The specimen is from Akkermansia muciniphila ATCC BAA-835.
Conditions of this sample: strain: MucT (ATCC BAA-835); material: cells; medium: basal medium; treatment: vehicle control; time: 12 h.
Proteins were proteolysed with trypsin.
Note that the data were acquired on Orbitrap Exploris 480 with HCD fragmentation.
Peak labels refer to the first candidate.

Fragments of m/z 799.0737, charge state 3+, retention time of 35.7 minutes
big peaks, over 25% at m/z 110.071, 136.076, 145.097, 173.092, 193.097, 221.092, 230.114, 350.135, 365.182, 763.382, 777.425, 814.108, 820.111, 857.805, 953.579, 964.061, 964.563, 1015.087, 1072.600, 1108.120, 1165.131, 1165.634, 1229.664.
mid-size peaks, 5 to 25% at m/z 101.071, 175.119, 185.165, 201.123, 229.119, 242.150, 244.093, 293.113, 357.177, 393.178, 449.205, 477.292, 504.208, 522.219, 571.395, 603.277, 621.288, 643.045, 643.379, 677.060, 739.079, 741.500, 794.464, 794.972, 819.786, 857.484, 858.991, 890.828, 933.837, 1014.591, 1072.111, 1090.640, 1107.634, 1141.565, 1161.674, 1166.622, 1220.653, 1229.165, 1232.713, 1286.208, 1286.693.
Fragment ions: nothing assigned
ID: no confident match